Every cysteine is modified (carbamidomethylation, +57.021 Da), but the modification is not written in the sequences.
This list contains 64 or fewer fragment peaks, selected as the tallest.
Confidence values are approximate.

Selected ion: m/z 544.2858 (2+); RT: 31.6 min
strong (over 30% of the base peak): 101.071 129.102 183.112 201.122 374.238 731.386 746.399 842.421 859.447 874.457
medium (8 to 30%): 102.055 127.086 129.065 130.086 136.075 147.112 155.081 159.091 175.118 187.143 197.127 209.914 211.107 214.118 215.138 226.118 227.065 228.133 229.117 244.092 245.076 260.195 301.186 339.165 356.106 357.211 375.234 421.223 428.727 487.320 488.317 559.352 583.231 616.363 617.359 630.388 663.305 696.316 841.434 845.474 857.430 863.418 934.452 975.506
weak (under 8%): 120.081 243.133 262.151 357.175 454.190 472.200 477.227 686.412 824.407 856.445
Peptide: EVQDELNLK, 99%
Calculated monoisotopic mass: 1086.5557 Da | Mass error: +1.2 ppm | Matched intensity: 55% | Bonds covered: 7 of 8 | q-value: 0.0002 | Source protein: N-acetylgalactosamine kinase-like (LOC116295842, A0A6P8HWA6) | Observed mass: 1086.557 Da
Annotation:
101.071 Q immonium
102.055 a1+
129.102 y1-H2O+
130.086 y1-NH3+
147.112 y1+
201.122 a2+
211.107 b2-H2O+
215.138 int(EL-CO)
227.065 int(DE-H2O)
228.133 int(VQ)
229.117 b2+
243.133 int(EL)
244.092 int(QD)
245.076 int(DE)
260.195 y2+
339.165 b3-H2O+
357.175 b3+
357.211 y3-NH3+
374.238 y3+
421.223 y7-H2O++
454.190 b4-H2O+
472.200 b4+
487.320 y4+
583.231 b5-H2O+
616.363 y5+
696.316 b6-H2O+
731.386 y6+
841.434 y7-H2O+
842.421 y7-NH3+
859.447 y7+

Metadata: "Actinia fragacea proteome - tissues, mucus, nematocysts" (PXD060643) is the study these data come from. Sample: Actinia fragacea. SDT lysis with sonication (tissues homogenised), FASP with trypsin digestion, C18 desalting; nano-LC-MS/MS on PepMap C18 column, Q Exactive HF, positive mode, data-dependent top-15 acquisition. The digesting enzyme was trypsin. Which instrument? Q Exactive HF.